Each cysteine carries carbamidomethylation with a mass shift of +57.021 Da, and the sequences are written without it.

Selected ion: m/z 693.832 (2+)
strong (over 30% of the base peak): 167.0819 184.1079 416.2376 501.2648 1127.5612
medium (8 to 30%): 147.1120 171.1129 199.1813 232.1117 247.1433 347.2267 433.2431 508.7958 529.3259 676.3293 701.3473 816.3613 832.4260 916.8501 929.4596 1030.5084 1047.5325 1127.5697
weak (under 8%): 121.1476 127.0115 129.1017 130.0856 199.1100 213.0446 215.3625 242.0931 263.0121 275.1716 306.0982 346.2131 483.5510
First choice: QMPTLDAEPEQK
Confidence: 0.99
Matched intensity: 50%; Backbone bonds with an ion: 7 of 11; Precursor neutral mass: 1385.649 Da; Specificity: one end was not made by the enzyme
Ions assigned: y1 = 147.1120 | y2 = 275.1716 | y4 = 501.2648 | y6 = 701.3473 | y8 = 929.4596 | y9 = 1030.5084 | y10 = 1127.5612 | y1-H2O = 129.1017 | y1-NH3 = 130.0856 | b2-H2O = 242.0931 | a2 = 232.1117 | internal PT-CO = 171.1129 | internal PT = 199.1100

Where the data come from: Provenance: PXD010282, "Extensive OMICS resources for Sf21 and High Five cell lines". Species listed for the study: Spodoptera frugiperda and Trichoplusia ni. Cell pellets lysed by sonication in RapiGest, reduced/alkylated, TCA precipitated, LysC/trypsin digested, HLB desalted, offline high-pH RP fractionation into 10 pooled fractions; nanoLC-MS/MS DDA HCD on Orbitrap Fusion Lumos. Sample conditions: strain: High Five; material: cells; extract: tryptic peptides, high pH reversed-phase prefractionated; method: MaxQuant Andromeda peak list, HCD FTMS. Proteins were digested with trypsin. The software merged each recognised isotope cluster into one peak at charge 1.